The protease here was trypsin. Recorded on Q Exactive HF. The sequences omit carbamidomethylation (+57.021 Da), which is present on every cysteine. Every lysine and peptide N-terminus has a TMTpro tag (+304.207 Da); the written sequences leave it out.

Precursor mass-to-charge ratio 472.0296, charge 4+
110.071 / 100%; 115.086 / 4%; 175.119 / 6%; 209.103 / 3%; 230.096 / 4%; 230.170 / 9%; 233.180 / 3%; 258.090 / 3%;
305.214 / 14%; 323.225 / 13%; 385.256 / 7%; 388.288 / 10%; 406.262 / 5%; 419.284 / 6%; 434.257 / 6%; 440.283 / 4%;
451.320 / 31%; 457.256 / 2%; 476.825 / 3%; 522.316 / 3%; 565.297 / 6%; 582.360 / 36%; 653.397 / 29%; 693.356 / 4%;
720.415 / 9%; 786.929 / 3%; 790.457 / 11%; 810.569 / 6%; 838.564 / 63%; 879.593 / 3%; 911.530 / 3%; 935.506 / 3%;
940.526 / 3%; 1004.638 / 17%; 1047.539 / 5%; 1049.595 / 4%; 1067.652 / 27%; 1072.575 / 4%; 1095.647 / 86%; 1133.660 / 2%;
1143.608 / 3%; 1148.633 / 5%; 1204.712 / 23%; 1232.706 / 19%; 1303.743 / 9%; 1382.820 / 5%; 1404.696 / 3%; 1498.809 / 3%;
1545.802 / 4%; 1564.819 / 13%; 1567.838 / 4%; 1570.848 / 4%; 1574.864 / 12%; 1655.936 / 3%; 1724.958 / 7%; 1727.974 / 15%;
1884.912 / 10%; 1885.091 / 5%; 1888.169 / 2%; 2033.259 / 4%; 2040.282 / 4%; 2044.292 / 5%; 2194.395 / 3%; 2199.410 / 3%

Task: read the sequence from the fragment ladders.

For the precursor at m/z 472.0296 in charge state 4+, the neutral mass is 1884.089 Da.

Start at 19.018 (water plus a proton) and follow the y series from the C-terminus:
y1 451.320: +432.302 = K(+304.21)
y2 582.360: +131.040 = M
y3 653.397: +71.037 = A
y4 790.457: +137.060 = H
y6 1047.539: +257.082 = a gap consistent with C(+57.02) + P, or E + Q
What is left from the last y ion to MH+: 837.56 = a gap consistent with K(+304.21) + T, after taking off the terminal +304.21

Start at 1.007 (a proton) and follow the b series from the N-terminus:
b1 406.262: +405.255 = T with the terminal +304.21
b2 838.564: +432.302 = K(+304.21)
b4 1095.647: +257.083 = a gap consistent with C(+57.02) + P, or E + Q
b5 1232.706: +137.059 = H
b6 1303.743: +71.037 = A
MH+ less water exceeds the last b ion by 563.34, corresponding to a gap consistent with K(+304.21) + M

The steps fix TK{257.083}HAMK, where a mass stands for residues that they leave open.

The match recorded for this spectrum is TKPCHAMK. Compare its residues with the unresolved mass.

257.083: PC(+57.02), 257.083 by calculation
Its calculated mass is 1884.090 Da, and the precursor gives 1884.089.

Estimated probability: 99%
Fragment ions:
451.32: y1
582.36: y2
653.40: y3
790.46: y4
1047.54: y6
406.26: b1
838.56: b2
1095.65: b4
1232.71: b5
1303.74: b6
810.57: a2
1067.65: a4
1204.71: a5
1885.09: parent
209.10: internal HA
230.10: internal PC-CO
258.09: internal PC
110.07: immonium H
305.21: cleaved tag